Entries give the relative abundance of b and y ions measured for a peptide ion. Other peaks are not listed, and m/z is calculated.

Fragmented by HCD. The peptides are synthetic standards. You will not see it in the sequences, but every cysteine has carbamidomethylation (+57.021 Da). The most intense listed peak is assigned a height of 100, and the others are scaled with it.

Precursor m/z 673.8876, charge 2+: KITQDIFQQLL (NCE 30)
132.102 17 y(1)
242.186 10 b(2)
245.186 61 y(2)
343.234 9 b(3)
350.205 7 b(6)(2+)
373.245 13 y(3)
423.740 23 b(7)(2+)
471.293 9 b(4)
487.769 37 b(8)(2+)
501.303 4 y(4)
551.798 53 b(9)(2+)
586.320 22 b(5)
608.340 18 b(10)(2+)
648.372 3 y(5)
699.404 100 b(6)
846.472 72 b(7)
974.531 55 b(8)
1102.589 82 b(9)
1215.673 4 b(10)

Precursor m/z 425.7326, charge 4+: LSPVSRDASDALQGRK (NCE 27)
147.113 3 y(1)
201.123 16 b(2)
244.651 2 y(4)(2+)
301.193 5 y(5)(2+)
336.711 10 y(6)(2+)
354.184 1 y(10)(3+)
360.235 11 y(3)
394.225 2 y(7)(2+)
435.229 9 y(12)(3+)
437.741 1 y(8)(2+)
457.241 1 b(9)(2+)
468.251 13 y(13)(3+)
488.294 27 y(4)
500.602 100 y(14)(3+)
529.613 25 y(15)(3+)
601.378 8 y(5)
652.339 17 y(12)(2+)
672.415 5 y(6)
701.873 12 y(13)(2+)
787.442 1 y(7)
1028.501 1 b(10)

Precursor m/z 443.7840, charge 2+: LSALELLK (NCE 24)
147.113 6 y(1)
201.123 41 b(2)
260.197 4 y(2)
272.160 4 b(3)
343.726 1 y(6)(2+)
373.281 4 y(3)
385.245 1 b(4)
387.242 2 y(7)(2+)
502.324 10 y(4)
514.287 3 b(5)
615.408 21 y(5)
627.371 3 b(6)
686.445 94 y(6)
773.477 100 y(7)

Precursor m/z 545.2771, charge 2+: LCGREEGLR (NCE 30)
175.119 100 y(1)
274.122 26 b(2)
345.224 54 y(3)
408.720 20 y(7)(2+)
474.267 28 y(4)
488.735 9 y(8)(2+)
603.310 8 y(5)
616.287 21 b(5)
745.330 55 b(6)
915.435 54 b(8)

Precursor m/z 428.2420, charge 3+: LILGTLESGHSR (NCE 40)
175.119 100 y(1)
200.109 4 y(3)(2+)
227.175 24 b(2)
262.151 26 y(2)
272.135 6 y(5)(2+)
336.657 4 y(6)(2+)
393.199 5 y(7)(2+)
399.210 10 y(3)
456.231 26 y(4)
543.263 94 y(5)
672.306 86 y(6)
785.390 31 y(7)
886.438 9 y(8)
943.459 22 y(9)

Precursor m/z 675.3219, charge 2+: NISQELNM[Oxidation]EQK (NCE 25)
147.113 9 y(1)
228.134 50 b(2)
275.171 6 y(2)
315.166 10 b(3)
404.214 7 y(3)
518.242 3 y(8)(2+)
551.249 8 y(4)
561.758 24 y(9)(2+)
572.267 9 b(5)
618.300 6 y(10)(2+)
665.292 24 y(5)
685.352 4 b(6)
778.376 23 y(6)
907.419 31 y(7)
946.430 2 b(8)
1035.478 18 y(8)
1075.472 7 b(9)
1122.510 100 y(9)
1203.531 4 b(10)

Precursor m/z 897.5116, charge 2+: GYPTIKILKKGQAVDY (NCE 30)
182.081 4 y(1)
221.092 4 b(2)
297.108 4 y(2)
318.145 4 b(3)
419.193 12 b(4)
532.277 11 b(5)
631.877 6 y(11)(2+)
652.294 3 y(6)
664.408 7 b(12)(2+)
688.419 11 y(12)(2+)
699.927 10 b(13)(2+)
738.943 4 y(13)(2+)
749.461 37 b(14)(2+)
773.456 19 b(7)
780.389 20 y(7)
787.469 100 y(14)(2+)
806.975 49 b(15)(2+)
886.540 12 b(8)
908.484 17 y(8)
1021.568 23 y(9)
1134.652 28 y(10)
1142.730 4 b(10)
1262.747 28 y(11)
1375.831 7 y(12)

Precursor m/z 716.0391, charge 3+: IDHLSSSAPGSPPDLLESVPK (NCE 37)
147.113 16 y(1)
229.118 4 b(2)
240.134 2 b(4)(2+)
244.166 100 y(2)
327.166 4 b(6)(2+)
343.234 3 y(3)
366.177 69 b(3)
406.201 1 b(8)(2+)
430.266 7 y(4)
479.261 31 b(4)
499.282 12 y(9)(2+)
547.808 60 y(10)(2+)
559.309 9 y(5)
566.293 20 b(5)
591.324 4 y(11)(2+)
653.325 8 b(6)
672.393 7 y(6)
740.357 10 b(7)
747.396 2 y(15)(2+)
785.477 6 y(7)
811.394 30 b(8)
900.504 6 y(8)
997.556 24 y(9)
1052.501 5 b(11)
1094.609 17 y(10)
1181.641 2 y(11)
1238.663 4 y(12)
1335.715 2 y(13)